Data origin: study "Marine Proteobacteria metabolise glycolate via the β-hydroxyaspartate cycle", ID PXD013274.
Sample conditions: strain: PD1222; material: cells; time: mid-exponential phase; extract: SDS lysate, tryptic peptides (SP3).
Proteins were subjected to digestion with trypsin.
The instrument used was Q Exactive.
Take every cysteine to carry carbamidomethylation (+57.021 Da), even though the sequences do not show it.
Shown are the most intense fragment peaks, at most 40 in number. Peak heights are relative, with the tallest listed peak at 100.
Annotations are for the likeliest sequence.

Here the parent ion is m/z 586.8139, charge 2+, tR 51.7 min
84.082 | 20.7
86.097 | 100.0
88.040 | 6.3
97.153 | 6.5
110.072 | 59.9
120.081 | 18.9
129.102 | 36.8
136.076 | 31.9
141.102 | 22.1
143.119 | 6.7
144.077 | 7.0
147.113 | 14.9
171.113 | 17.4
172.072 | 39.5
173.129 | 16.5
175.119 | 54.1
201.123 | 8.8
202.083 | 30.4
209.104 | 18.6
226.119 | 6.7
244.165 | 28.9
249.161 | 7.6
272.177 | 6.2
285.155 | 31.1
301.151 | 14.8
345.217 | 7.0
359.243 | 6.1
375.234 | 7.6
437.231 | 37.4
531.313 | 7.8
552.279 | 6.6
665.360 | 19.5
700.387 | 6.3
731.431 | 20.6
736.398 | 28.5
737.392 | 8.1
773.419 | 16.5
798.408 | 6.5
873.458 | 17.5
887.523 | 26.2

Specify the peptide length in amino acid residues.
The peptide has 9 residues.

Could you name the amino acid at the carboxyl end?
Arginine [R].

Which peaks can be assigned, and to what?
imm(L/I) 86.097
imm(H) 110.072
y1 175.119
b3 437.231
imm(Y) 136.076
y6 736.398
y5 665.360
int. HA 209.104
y7 873.458
y4 552.279
imm(D) 88.040
a2 272.177

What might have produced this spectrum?
LWHALYVDR, very high
Further peaks fit a co-eluting peptide: NGLGVSIVSTPK [z=2] - y1 147.113, b2 172.072, y2 244.165, b3 285.155, y5 531.313, y7 731.431, y9 887.523